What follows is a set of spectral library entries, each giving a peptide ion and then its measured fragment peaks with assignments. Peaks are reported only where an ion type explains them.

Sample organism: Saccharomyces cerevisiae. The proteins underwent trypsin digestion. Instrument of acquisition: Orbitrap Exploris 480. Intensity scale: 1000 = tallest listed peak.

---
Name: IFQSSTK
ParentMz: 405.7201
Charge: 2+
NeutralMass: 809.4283
peak_list:
- [101.071, 72, "immonium Q"]
- [120.081, 490, "immonium F"]
- [129.102, 95, "y1-H2O"]
- [130.086, 36, "y1-NH3"]
- [147.113, 109, "y1"]
- [198.087, 24, "internal QS-H2O"]
- [216.097, 37, "internal QS"]
- [230.150, 36, "y2-H2O"]
- [233.165, 430, "a2"]
- [248.161, 95, "y2"]
- [261.159, 78, "b2"]
- [266.640, 14, "y5-H2O++"]
- [276.134, 104, "internal FQ"]
- [317.183, 11, "y3-H2O"]
- [335.192, 131, "y3"]
- [340.665, 16, "y6-NH3++"]
- [345.154, 12, "internal FQS-H2O"]
- [349.177, 31, "y6++"]
- [363.165, 35, "internal FQS"]
- [422.224, 347, "y4"]
- [532.273, 198, "y5-H2O"]
- [533.255, 383, "y5-NH3"]
- [550.282, 403, "y5"]
- [679.341, 59, "y6-H2O"]
- [680.330, 25, "y6-NH3"]
- [697.350, 1000, "y6"]
Confidence: secure

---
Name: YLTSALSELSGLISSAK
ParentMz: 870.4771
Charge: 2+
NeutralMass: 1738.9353
peak_list:
- [129.102, 501, "y1-H2O"]
- [136.076, 704, "immonium Y"]
- [249.161, 522, "a2"]
- [277.155, 397, "b2"]
- [392.216, 318, "y4"]
- [518.257, 209, "b5-H2O"]
- [675.404, 266, "y7"]
- [762.432, 435, "y8"]
- [875.520, 347, "y9"]
- [1004.559, 224, "y10"]
- [1091.591, 1000, "y11"]
- [1204.673, 579, "y12"]
- [1275.725, 254, "y13"]
- [1362.769, 330, "y14"]
- [1463.810, 377, "y15"]
Confidence: secure

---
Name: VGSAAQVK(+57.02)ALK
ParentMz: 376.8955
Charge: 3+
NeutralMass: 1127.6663
peak_list:
- [101.071, 267, "immonium Q"]
- [129.102, 1000, "a2"]
- [130.087, 340, "y1-NH3"]
- [147.113, 782, "y1"]
- [157.097, 164, "b2"]
- [198.087, 282, "internal GSA-H2O"]
- [216.098, 182, "internal GSA"]
- [260.197, 189, "y2"]
- [287.136, 164, "internal GSAA"]
- [331.234, 178, "y3"]
- [407.759, 172, "y7++"]
- [486.794, 138, "y9++"]
- [506.300, 197, "y10-H2O++"]
- [516.351, 310, "y4"]
- [615.419, 387, "y5"]
- [743.477, 280, "y6"]
- [814.509, 321, "y7"]
- [885.554, 145, "y8"]
Confidence: probable